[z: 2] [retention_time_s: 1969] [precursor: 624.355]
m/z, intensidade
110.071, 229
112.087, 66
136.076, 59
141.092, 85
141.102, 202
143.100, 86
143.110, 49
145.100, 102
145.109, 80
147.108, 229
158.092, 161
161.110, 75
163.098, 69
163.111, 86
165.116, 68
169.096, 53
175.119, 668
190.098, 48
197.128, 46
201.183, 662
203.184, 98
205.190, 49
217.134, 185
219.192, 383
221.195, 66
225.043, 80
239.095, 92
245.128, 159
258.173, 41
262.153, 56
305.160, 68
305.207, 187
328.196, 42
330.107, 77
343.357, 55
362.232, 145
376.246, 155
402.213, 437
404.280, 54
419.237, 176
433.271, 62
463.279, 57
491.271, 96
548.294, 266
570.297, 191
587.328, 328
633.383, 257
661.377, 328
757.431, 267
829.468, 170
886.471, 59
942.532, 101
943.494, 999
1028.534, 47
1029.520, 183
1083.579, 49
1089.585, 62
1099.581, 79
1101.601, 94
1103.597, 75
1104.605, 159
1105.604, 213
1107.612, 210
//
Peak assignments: 112.087: imm R-NH3, 158.092: y1-NH3, 175.119: y1, 305.160: y2-NH3, 362.232: b1, 402.213: y3-NH3, 419.237: y3, 463.279: a2, 491.271: b2, 548.294: b3, 570.297: y5-NH3, 587.328: y5, 633.383: a4, 661.377: b4, 757.431: y7, 829.468: b6, 886.471: y8
Proposed sequence: (+304.21)-GEGLPAPFR
Match probability: 0.98
Could also be: none in contention
Mods: an iTRAQ 8-plex tag on the N-terminus
Chemical formula: C50[13C]7H90N15[15N]O15
Calculated mass: 1246.6977 Da
Explained intensity: 37%
Bond coverage: 6 of 8
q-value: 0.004

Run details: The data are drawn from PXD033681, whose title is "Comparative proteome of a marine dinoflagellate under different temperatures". Sample source (organism): Prorocentrum donghaiense. Trizol protein extraction, reduction/alkylation, trypsin digestion, C18 desalting, iTRAQ 8-plex labelling, high-pH reversed-phase fractionation, nano-LC-MS/MS on a Q Exactive. Recorded for this sample: material: cells; medium: K medium in filtered seawater (30 psu); itraq mix: 19, 22, 25 and 28 °C, two biological replicates each. enzyme=trypsin. Instrument and fragmentation method: Q Exactive, HCD.